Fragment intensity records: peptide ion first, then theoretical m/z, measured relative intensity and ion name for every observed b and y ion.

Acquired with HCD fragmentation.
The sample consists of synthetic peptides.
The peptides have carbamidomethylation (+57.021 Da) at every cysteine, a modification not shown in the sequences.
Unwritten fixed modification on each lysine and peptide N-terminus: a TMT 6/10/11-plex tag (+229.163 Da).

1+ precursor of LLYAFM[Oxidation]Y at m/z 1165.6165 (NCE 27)
329.117|0.05[y2]  343.254|0.31[b1]  456.338|0.62[b2]  476.185|0.05[y3]
619.402|0.76[b3]  690.439|1.00[b4]  823.370|0.04[y6]  837.507|0.83[b5]
984.543|0.31[b6]

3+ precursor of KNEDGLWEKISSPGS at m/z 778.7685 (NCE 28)
260.124|0.81[y3]  347.156|0.21[y4]  415.760|0.12[b3²⁺]  473.274|1.00[b4²⁺]
558.327|0.43[b6²⁺]  651.366|0.21[b7²⁺]  715.888|0.31[b8²⁺]  894.517|0.27[b9²⁺]
951.059|0.18[b10²⁺]  994.575|0.21[b11²⁺]  1038.091|0.61[b12²⁺]  1389.758|0.18[y11]

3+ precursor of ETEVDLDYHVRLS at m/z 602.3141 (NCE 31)
106.050|0.03[y1]  110.071|0.27[imm(H)]  219.134|0.03[y2]  306.185|0.57[y5²⁺]
359.213|0.02[b1]  375.235|0.30[y3]  387.716|0.78[y6²⁺]  445.230|0.21[y7²⁺]
460.260|0.14[b2]  474.303|0.64[y4]  501.772|0.54[y8²⁺]  559.285|0.10[y9²⁺]
589.303|0.68[b3]  608.820|0.04[y10²⁺]  611.362|0.70[y5]  666.319|0.13[b9²⁺]
688.371|0.26[b4]  715.854|0.05[b10²⁺]  774.426|0.32[y6]  803.398|1.00[b5]
889.453|0.33[y7]  916.482|0.08[b6]  1002.537|0.07[y8]  1031.509|0.49[b7]
1117.564|0.07[y9]  1194.573|0.10[b8]